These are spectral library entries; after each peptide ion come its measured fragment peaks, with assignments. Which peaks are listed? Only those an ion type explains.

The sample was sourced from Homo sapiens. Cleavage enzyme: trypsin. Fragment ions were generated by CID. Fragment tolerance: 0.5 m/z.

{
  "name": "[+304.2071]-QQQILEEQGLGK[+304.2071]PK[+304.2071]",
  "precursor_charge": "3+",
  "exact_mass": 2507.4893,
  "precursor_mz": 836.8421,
  "data": {"433.24": [808, "b1"],"451.48": [1967, "y1"],"519.45": [1368, "y4++"],"548.47": [6923, "y2"],"549.51": [1256, "y2 isotope"],"561.38": [898, "b2"],"604.46": [869, "y6++"],"797.69": [1237, "y9++"],"802.52": [1954, "b4"],"803.53": [886, "b4 isotope"],"915.74": [1613, "b5"],"981.52": [10000, "b12++"],"1037.89": [1129, "y4"]}
}
Estimated confidence: 0.99

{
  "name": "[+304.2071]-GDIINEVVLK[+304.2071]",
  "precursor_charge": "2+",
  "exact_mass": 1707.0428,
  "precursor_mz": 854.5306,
  "data": {"451.44": [10000, "y1"],"477.39": [4682, "b2"],"564.55": [7073, "y2"],"590.51": [3633, "b3"],"663.66": [4680, "y3"],"703.61": [3615, "b4"],"762.73": [3190, "y4"],"817.66": [2695, "b5"],"845.87": [3961, "precursor-H2O++"],"891.77": [1880, "y5"],"946.74": [4404, "b6"],"988.84": [2001, "y6-NH3"],"989.96": [1204, "y6-NH3 isotope"],"1005.90": [4227, "y6"],"1045.86": [5943, "b7"],"1144.95": [8526, "b8"],"1146.02": [1270, "b8 isotope"],"1232.07": [3805, "y8"],"1258.00": [5453, "b9"]}
}
Estimated confidence: 0.99

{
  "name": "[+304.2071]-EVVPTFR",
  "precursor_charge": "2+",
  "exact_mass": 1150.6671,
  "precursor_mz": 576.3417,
  "data": {"175.22": [726, "y1"],"305.32": [1091, "y2-NH3"],"322.27": [523, "y2"],"434.38": [3853, "b1"],"503.44": [2625, "y4-NH3"],"520.42": [2817, "y4"],"533.45": [3145, "b2"],"567.48": [5444, "precursor-H2O++"],"619.43": [1360, "y5"],"632.61": [10000, "b3"],"633.58": [548, "b3 isotope"],"718.62": [3533, "y6"],"719.62": [953, "y6 isotope"],"830.67": [1230, "b5"],"977.77": [1729, "b6"]}
}
Estimated confidence: 0.95

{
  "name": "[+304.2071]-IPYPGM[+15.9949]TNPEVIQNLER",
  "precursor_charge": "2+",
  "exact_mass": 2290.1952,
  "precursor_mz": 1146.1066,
  "data": {"390.40": [1506, "a1"],"418.43": [5766, "b1"],"419.45": [818, "b1 isotope"],"678.57": [2416, "b3"],"679.55": [793, "b3 isotope"],"772.58": [1054, "y6"],"773.67": [431, "y6 isotope"],"775.75": [1028, "b4"],"1097.86": [1396, "y9"],"1098.85": [1153, "y9 isotope"],"1520.06": [374, "b11"],"1521.06": [383, "b11 isotope"],"1614.15": [2055, "y14"],"1615.17": [3758, "b12-H2O"],"1874.28": [4033, "y16"],"1875.32": [10000, "b14"],"1876.42": [1373, "b14 isotope"]}
}
Estimated confidence: 0.99

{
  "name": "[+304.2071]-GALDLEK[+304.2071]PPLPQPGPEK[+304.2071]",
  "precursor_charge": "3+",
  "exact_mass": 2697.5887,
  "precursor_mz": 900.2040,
  "data": {"451.48": [5227, "y1"],"661.59": [2192, "b4"],"668.64": [5408, "b7++"],"682.57": [4971, "y10++"],"774.54": [1754, "b5"],"813.27": [1855, "b10-H2O++"],"822.13": [10000, "b10++"],"831.68": [7790, "y5"],"832.63": [2202, "y5 isotope"],"934.78": [4306, "b12++"],"1019.75": [2570, "y13++"],"1056.87": [6460, "y7"],"1336.10": [2995, "b7"],"1364.10": [3186, "y10"]}
}
Estimated confidence: 0.99